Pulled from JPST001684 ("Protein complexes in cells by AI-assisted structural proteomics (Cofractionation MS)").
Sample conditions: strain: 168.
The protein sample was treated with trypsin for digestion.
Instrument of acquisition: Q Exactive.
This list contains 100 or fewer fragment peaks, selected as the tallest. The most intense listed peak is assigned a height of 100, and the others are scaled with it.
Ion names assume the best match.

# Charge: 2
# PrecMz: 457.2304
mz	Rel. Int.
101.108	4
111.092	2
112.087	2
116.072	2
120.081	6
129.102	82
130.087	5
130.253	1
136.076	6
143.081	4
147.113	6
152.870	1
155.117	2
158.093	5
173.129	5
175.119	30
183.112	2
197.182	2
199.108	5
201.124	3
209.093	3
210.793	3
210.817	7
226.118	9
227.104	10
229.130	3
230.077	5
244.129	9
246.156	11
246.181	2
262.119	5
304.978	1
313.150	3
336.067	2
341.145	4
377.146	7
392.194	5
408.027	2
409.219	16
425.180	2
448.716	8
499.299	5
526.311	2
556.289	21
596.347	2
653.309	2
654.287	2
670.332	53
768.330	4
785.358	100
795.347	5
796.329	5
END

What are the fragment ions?
- y1 +R, 175.119
- y2 +A, 246.156
- y3 +Y, 409.219
- y4 +F, 556.289
- y5 +N, 670.332
- y6 +D, 785.358
- b2 +KD, 244.129
- y1-17, 158.093
- y2-17, 229.130
- y3-17, 392.194
- y5-17, 653.309
- y6-17, 768.330
- b2-18, 226.118
- b2-17, 227.104
- b3-17, 341.145
- a1, 101.108
- precursor-17(2+), 448.716
- int(DN), 230.077
- int(NF), 262.119
- int(DNF), 377.146
- int(NFY), 425.180
- imm(R-17), 112.087
- imm(F), 120.081
- imm(Y), 136.076

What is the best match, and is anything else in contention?
KDNFYAR
Confidence: confident, 99%
Alternative assignments: n/a

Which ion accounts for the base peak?
The annotation at m/z 785.358 is y6, which stands for the last 6 residues (DNFYAR), charge 1+.